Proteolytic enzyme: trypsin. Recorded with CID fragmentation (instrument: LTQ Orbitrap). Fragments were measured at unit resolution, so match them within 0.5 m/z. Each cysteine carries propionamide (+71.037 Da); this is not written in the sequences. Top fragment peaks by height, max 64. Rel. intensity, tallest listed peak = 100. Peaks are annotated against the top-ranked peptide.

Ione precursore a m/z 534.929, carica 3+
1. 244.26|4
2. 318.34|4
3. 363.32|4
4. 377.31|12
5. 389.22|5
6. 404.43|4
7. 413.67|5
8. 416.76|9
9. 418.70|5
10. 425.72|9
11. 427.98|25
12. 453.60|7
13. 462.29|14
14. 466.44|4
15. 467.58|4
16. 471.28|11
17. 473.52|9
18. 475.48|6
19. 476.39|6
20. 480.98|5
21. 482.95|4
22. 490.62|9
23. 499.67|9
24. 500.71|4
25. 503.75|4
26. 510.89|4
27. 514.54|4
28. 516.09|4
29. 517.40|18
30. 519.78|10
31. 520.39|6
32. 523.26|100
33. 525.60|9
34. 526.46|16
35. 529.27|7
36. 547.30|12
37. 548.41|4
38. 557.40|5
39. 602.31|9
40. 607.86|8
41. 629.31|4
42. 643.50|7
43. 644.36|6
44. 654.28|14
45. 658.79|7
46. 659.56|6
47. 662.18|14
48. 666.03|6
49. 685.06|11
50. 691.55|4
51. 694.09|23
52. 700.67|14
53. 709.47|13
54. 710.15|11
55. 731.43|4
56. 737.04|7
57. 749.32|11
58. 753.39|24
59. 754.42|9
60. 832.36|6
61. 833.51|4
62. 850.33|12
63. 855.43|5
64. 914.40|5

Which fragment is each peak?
{"389.22": "y4", "547.30": "y6", "662.18": "y7", "749.32": "y8", "850.33": "y9", "425.72": "y9++", "510.89": "y11++", "753.39": "b8", "377.31": "b8++", "427.98": "b9++", "471.28": "b10++", "557.40": "b12++", "607.86": "b13++", "700.67": "b15++", "832.36": "y9-H2O", "416.76": "y9-H2O++", "462.29": "b10-H2O++", "519.78": "b11-H2O++", "654.28": "b7 or y14++", "548.41": "y6 isotope", "754.42": "b8 isotope", "833.51": "y9-H2O isotope"}

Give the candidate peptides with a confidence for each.
TGHSTVAVTSDGTANGK
Certainty: almost certain, 99%
Other contenders: -

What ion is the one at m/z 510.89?
The peak at m/z 510.89 is the ion y11++, which here means the last 11 residues (AVTSDGTANGK), charge 2+.

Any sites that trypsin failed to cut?
None present.

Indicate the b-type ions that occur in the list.
b8, b9, b10, b12, b13 and b15.